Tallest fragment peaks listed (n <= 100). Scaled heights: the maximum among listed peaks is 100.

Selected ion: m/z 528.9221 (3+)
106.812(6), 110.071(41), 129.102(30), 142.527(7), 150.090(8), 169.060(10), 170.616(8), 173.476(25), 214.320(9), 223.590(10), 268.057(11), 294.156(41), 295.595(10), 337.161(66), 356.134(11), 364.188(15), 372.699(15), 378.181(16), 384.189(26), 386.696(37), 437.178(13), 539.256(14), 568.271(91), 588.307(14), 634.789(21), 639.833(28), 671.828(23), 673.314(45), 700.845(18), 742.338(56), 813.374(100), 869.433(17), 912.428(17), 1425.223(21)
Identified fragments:
m/z 384.189: y3 +HDL
m/z 568.271: y5 +PS
m/z 742.338: y7 +SS
m/z 813.374: y8 +A
m/z 671.828: y13(2+)
m/z 673.314: b7
m/z 337.161: b7(2+)
m/z 386.696: b8(2+) +V
m/z 169.060: b2-17
m/z 378.181: b8-17(2+)
m/z 294.156: int(GHV)
m/z 437.178: int(PSHD)
m/z 110.071: imm(H)
Putative peptide: GQGHVHGVASSPSHDL
Probability: 0.90
Close rivals: none close
Chemical formula: C66H101N23O23
Calculated monoisotopic mass: 1583.7441 Da
Error: +0.3 ppm
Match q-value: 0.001
Measured neutral mass: 1583.744 Da
Order not shown by the fragments: G1-G3, H4-G7, P12-S13, H14-L16

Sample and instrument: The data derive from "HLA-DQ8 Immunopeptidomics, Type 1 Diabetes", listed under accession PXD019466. The material is from Homo sapiens. Sample details: material: B lymphoblastoid cells (EBV-transformed), HLA-DQ8 immunopurified peptides; extract: anti-HLA-DQ immunoaffinity, acid elution. Which protease was used? None; the peptides were measured undigested. Source instrument: Orbitrap Fusion.